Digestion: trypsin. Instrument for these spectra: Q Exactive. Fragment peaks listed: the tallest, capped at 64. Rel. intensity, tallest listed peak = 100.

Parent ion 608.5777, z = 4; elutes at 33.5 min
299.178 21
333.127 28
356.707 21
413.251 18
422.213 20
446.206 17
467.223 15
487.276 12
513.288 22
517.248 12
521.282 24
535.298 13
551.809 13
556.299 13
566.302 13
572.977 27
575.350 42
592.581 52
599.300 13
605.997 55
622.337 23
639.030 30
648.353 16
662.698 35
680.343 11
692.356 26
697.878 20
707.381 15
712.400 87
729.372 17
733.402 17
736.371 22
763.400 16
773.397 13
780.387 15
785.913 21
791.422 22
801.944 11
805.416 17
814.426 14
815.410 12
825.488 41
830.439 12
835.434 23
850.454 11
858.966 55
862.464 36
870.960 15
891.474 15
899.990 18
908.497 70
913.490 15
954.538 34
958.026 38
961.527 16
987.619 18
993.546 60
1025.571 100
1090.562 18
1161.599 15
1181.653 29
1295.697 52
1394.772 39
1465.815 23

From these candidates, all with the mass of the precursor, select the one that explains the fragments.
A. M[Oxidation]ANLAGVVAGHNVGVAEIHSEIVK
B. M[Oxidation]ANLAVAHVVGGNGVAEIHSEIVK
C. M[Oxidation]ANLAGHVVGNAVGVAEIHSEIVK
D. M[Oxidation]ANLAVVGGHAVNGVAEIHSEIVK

Option D, M[Oxidation]ANLAVVGGHAVNGVAEIHSEIVK. A count of matched b and y ions gives 20 for A, 21 for B, 19 for C and 29 for D.

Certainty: confident
Interpreted peaks:
mz,ion
333.127,b3
356.707,y6²⁺
413.251,y7²⁺
446.206,b4
513.288,y9²⁺
517.248,b5
572.977,y17³⁺
575.350,y5
592.581,precursor-CH4SO⁴⁺
599.300,b6-NH3
605.997,y18³⁺
639.030,y19³⁺
648.353,y12²⁺
662.698,y20³⁺
697.878,y13²⁺
712.400,y6
729.372,b22³⁺
733.402,y14²⁺
801.944,y15²⁺
825.488,y7
830.439,y16²⁺
850.454,y17-NH3²⁺
858.966,y17²⁺
899.990,y18-NH3²⁺
908.497,y18²⁺
954.538,y8
958.026,y19²⁺
993.546,y20²⁺
1025.571,y9
1181.653,y11
1295.697,y12
1394.772,y13
1465.815,y14